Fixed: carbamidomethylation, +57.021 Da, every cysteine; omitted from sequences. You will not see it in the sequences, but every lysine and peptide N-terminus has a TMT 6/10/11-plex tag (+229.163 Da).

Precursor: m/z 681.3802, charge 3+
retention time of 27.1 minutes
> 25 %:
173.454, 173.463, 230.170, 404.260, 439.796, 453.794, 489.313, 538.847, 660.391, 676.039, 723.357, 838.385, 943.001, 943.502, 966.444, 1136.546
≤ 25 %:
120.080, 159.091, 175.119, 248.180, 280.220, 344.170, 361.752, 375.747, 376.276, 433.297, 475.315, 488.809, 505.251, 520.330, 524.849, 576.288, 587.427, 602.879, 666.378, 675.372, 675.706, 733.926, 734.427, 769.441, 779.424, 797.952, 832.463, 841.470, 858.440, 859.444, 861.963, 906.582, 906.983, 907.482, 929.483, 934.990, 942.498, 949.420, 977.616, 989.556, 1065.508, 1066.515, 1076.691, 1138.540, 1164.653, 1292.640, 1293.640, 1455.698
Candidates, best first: {"KYGVAVQDFAGSWR": "99%"}
Chemical formula: C89[13C]8H146N22[15N]2O24; Precursor error: +1.8 ppm; Source protein: Calmin (CLMN, Q96JQ2); Protein positions: 203-216; Taxon: Homo sapiens
Marked peaks:
* 660.39 = b(8)²⁺
* 489.31 = b(5)²⁺
* 723.36 = y(6)
* 453.79 = b(4)²⁺
* 966.44 = y(8)
* 538.85 = b(6)²⁺
* 676.04 = parent-NH3³⁺ isotope
* 838.39 = y(7)
* 1136.55 = y(10)
* 404.26 = b(3)²⁺
* 230.17 = cleaved tag
* 175.12 = y(1)
* 602.88 = b(7)²⁺
* 1066.52 = y(9) isotope
* 159.09 = W immonium
* 576.29 = y(5)
* 1065.51 = y(9)
* 675.71 = parent-NH3³⁺
* 769.44 = b(10)²⁺
* 505.25 = y(4)
* 344.17 = y(2)-NH3
* 797.95 = b(11)²⁺
* 841.47 = b(12)²⁺
* 1455.70 = y(13)
* 977.62 = b(5)
* 675.37 = parent-H2O³⁺
* 906.58 = b(4)
* 949.42 = y(8)-NH3
* 120.08 = F immonium
* 832.46 = b(12)-H2O²⁺
* 375.75 = b(2)²⁺
* 733.93 = b(9)²⁺
* 1293.64 = y(12) isotope
* 1292.64 = y(12)
* 1076.69 = b(6)
* 587.43 = b(1)
Probably mixed in: EVPSSEAAEDVM[Oxidation]VAAPLVCSGK (4+), giving y(1) 376.28, y(2) 433.30, y(3) 520.33, y(5) 779.42, b(6) 858.44, b(7) 929.48

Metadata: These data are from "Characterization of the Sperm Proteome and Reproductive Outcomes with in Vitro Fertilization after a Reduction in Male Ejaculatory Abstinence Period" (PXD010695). Species of origin: Homo sapiens. Digested with trypsin. Acquisition: HCD on Orbitrap Fusion.